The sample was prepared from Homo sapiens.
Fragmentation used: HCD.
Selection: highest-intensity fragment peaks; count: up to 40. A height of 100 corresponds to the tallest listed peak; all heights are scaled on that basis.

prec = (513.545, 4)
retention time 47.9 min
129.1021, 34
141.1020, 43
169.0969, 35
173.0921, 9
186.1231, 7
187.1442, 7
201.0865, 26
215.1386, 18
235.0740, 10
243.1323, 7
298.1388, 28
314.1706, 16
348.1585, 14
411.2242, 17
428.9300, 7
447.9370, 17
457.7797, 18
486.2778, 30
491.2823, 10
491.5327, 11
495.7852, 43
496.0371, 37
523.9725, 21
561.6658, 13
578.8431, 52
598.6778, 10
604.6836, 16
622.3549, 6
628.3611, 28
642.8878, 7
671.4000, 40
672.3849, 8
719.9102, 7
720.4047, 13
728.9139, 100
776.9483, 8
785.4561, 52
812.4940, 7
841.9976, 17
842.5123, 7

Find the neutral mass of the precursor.
2050.151 Da; that is (m/z − 1.00728) times 4.

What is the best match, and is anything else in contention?
APAEILN(+0.98)GKEISAQIRARL (99%)

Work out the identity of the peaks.
457.7797 (y(8)++) | 578.8431 (y(10)++) | 642.8878 (y(11)++) | 428.9300 (y(11)+++) | 671.4000 (y(12)++) | 447.9370 (y(12)+++) | 728.9139 (y(13)++) | 486.2778 (y(13)+++) | 785.4561 (y(14)++) | 523.9725 (y(14)+++) | 841.9976 (y(15)++) | 561.6658 (y(15)+++) | 604.6836 (y(16)+++) | 628.3611 (y(17)+++) | 495.7852 (y(18)++++) | 169.0969 (b(2)+) | 719.9102 (y(13)-H2O++) | 720.4047 (y(13)-NH3++) | 776.9483 (y(14)-NH3++) | 141.1020 (a(2)+) | 173.0921 (AE-CO internal) | 186.1231 (GK internal) | 201.0865 (AE internal) | 215.1386 (EI-CO internal) | 243.1323 (EI internal) | 298.1388 (PAE internal) | 314.1706 (AEI internal) | 411.2242 (PAEI internal) | 496.0371 (y(18)++++ M+1)